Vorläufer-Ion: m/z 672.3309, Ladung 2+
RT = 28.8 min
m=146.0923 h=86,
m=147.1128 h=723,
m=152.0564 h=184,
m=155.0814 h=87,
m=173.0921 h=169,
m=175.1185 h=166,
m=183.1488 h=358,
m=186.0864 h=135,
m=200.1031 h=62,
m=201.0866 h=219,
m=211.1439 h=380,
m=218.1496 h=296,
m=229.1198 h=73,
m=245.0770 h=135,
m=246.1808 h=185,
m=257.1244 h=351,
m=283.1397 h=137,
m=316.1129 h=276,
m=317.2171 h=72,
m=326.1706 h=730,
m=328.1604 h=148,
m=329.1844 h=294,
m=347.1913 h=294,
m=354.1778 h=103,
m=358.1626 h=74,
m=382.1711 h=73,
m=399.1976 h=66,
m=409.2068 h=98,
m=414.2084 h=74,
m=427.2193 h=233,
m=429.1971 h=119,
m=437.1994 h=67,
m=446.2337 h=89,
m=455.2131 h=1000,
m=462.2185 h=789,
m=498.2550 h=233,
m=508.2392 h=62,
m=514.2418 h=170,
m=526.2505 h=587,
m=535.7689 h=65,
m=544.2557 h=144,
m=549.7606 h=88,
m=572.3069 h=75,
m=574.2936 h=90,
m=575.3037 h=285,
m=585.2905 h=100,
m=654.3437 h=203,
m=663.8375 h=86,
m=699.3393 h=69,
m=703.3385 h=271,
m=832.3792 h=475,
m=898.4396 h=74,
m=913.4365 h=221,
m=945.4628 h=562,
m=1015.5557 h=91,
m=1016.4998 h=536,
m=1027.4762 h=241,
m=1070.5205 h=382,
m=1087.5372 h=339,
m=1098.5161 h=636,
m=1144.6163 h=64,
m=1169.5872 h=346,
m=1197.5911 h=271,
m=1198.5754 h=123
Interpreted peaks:
* 175.1185 = y1
* 446.2337 = y4
* 574.2936 = y5
* 703.3385 = y6
* 832.3792 = y7
* 945.4628 = y8
* 1016.4998 = y9
* 1087.5372 = y10
* 257.1244 = b3
* 328.1604 = b4
* 399.1976 = b5
* 1197.5911 = y11-H2O
* 1198.5754 = y11-NH3
* 382.1711 = b5-NH3
ID: AGQAALEEQAAER
How sure: almost certain, 99%
Competing matches: none found
Modified residues: none | Formula: C54H90N18O22 | Calculated mass: 1342.6477 Da | Share of listed intensity explained: 23% | Bonds covered: 8 of 12 | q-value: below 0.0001 | Taxon: Cupriavidus metallidurans | Residues the ladder does not order: A1-Q3, A10-E12
Probably mixed in: AEQADRIENAVK (2+, m/z 672.35): y1 147.1128, b2 201.0866, y2 246.1808, y3 317.2171, b8 913.4365, y9 1015.5557, b9 1027.4762, b10 1098.5161

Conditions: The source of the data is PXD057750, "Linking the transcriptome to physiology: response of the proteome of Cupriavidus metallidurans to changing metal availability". Source organism: Cupriavidus metallidurans CH34. Recorded for this sample: medium: Tris-buffered mineral salt medium with sodium gluconate. Digestion protease: trypsin. Instrument: Orbitrap Exploris 480 (fragmentation by HCD).